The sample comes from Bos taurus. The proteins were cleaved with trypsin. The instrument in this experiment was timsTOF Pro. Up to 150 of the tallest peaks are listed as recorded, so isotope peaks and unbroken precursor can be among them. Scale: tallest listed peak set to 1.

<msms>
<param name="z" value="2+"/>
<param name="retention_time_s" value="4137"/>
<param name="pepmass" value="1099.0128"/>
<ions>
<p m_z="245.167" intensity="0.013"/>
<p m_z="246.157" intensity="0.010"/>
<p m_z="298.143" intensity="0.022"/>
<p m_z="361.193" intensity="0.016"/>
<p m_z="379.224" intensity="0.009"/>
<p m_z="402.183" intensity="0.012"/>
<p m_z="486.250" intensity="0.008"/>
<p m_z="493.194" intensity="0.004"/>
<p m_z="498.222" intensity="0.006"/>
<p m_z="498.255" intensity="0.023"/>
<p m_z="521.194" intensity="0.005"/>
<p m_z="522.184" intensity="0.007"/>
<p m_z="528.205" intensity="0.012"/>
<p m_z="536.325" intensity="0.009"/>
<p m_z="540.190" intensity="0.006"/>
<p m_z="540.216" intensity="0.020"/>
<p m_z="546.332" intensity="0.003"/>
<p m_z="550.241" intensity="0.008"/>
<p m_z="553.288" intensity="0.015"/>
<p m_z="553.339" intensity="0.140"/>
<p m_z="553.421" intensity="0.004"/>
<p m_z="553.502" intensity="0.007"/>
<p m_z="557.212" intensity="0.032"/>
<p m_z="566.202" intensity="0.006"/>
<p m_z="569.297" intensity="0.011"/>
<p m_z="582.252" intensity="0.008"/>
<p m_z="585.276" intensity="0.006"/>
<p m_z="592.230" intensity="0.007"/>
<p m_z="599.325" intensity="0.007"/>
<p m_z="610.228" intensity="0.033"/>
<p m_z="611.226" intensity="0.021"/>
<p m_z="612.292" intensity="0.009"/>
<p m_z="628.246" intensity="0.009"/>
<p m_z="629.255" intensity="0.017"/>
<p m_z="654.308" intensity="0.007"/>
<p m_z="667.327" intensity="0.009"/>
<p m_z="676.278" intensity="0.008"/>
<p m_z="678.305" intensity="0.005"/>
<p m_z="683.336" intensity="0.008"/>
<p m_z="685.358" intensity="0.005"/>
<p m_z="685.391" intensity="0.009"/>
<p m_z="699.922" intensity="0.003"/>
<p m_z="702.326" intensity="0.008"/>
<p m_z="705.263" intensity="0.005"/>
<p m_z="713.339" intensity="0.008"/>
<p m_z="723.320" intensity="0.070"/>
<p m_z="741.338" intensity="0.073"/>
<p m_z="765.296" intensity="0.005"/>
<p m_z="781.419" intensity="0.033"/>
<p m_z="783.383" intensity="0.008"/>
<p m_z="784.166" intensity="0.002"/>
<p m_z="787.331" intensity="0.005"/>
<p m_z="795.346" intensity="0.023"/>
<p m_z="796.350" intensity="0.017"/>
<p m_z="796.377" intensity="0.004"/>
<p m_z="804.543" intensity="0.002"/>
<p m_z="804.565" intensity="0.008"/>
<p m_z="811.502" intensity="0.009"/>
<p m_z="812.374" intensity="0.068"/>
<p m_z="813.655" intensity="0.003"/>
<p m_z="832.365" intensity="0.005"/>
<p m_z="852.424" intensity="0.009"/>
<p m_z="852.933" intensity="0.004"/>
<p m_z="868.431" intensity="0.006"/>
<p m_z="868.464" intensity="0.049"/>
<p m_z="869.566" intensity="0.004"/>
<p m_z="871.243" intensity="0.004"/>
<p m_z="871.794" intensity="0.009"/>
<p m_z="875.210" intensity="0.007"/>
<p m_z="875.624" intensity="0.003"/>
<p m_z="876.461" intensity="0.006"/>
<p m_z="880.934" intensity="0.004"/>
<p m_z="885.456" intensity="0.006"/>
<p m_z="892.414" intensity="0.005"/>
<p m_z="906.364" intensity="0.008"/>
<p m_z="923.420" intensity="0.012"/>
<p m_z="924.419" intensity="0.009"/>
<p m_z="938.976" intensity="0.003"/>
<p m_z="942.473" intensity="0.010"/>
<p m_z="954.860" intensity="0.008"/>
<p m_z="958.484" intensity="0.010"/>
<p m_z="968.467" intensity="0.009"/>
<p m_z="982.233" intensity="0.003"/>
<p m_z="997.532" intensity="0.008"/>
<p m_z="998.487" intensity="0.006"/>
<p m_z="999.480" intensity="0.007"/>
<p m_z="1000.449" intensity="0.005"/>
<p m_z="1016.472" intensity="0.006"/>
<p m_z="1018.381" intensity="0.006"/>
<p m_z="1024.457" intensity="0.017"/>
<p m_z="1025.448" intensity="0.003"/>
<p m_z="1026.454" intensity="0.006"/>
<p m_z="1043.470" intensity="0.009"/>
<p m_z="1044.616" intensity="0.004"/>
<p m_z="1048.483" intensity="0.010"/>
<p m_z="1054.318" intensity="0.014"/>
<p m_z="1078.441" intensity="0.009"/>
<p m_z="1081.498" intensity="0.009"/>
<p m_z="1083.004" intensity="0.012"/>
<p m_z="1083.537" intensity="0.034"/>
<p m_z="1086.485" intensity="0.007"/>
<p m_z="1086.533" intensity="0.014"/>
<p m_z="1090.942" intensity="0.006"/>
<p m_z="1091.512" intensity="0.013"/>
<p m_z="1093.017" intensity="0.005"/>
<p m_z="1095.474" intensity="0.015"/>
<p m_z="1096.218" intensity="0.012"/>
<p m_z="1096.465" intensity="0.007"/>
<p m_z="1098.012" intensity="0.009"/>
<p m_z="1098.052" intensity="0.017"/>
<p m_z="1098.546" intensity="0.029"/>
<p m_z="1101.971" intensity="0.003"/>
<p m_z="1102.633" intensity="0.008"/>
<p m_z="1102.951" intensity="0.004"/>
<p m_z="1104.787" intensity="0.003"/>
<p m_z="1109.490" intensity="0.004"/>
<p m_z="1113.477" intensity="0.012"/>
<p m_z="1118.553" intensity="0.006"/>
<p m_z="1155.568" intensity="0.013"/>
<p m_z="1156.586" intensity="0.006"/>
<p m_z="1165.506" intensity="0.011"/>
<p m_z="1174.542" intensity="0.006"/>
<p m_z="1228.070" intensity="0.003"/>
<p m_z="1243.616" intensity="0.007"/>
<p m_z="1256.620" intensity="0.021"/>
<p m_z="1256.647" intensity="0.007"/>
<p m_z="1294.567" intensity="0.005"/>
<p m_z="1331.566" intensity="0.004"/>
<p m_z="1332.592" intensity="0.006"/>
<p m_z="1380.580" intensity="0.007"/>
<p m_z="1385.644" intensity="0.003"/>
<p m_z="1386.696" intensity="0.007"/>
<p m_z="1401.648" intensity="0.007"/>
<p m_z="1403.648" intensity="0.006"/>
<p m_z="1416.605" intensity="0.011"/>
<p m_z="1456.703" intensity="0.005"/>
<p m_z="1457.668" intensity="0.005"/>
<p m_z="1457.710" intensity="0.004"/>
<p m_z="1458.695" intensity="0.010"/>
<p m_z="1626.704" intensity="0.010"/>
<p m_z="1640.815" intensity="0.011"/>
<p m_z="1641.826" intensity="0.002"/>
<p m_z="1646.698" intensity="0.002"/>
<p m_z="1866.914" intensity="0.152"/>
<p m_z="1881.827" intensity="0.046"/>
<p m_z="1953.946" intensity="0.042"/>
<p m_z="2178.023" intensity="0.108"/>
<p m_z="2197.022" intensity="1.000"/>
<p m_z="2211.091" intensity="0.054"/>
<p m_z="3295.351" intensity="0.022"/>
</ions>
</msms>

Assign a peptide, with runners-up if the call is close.
* ENSPEALAETASESPMPPLAR - 99%

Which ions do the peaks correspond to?
m/z 246.157: y2
m/z 540.190: b5-NH3
m/z 553.339: y5
m/z 557.212: b5
m/z 628.246: b6
m/z 713.339: a7
m/z 723.320: b7-H2O
m/z 741.338: b7
m/z 795.346: b8-NH3
m/z 796.350: b8-NH3 M+1
m/z 812.374: b8
m/z 868.464: y8
m/z 968.467: y19-H2O 2+
m/z 1024.457: b10-H2O
m/z 1095.474: b11-H2O
m/z 1155.568: y11
m/z 1256.620: y12
m/z 1416.605: b14
m/z 1456.703: y14
m/z 1457.710: y14 M+1
m/z 1626.704: b16-H2O
m/z 1640.815: y16
m/z 1641.826: y16 M+1
m/z 1866.914: y18
m/z 1953.946: y19
m/z 2197.022: precursor